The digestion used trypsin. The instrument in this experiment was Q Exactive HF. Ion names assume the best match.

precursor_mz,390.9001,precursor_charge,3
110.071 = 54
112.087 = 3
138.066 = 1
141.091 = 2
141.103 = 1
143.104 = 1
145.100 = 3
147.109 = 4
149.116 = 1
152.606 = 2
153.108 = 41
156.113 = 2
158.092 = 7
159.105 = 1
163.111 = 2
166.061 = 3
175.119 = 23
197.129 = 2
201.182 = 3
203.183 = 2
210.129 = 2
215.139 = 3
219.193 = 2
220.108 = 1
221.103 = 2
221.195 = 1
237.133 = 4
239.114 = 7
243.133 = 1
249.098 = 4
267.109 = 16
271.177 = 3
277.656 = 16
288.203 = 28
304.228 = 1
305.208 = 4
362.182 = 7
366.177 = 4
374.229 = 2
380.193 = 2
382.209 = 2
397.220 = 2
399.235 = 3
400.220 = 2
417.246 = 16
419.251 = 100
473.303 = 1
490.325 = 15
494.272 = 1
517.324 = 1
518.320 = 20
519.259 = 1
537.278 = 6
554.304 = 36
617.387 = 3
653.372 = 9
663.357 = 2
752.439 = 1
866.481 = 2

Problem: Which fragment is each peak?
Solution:
175.119: y(1)
288.203: y(2)
417.246: y(3)
554.304: y(4)
277.656: y(4)^2+
653.372: y(5)
752.439: y(6)
419.251: b(1)
518.320: b(2)
617.387: b(3)
158.092: y(1)-17
271.177: y(2)-17
399.235: y(3)-18
400.220: y(3)-17
537.278: y(4)-17
490.325: a(2)
215.139: int EL-28
237.133: int VH
239.114: int HE-28
243.133: int EL
249.098: int HE-18
267.109: int HE
362.182: int HEL-18
366.177: int VHE
380.193: int HEL
110.071: imm H
112.087: imm R-17

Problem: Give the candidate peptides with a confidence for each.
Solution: (+304.21)-NVVHELR
Reliability: 0.99
Also possible: none found

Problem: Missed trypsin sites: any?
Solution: The peptide contains none.

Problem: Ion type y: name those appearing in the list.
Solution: y1, y2, y3, y4, y5 and y6.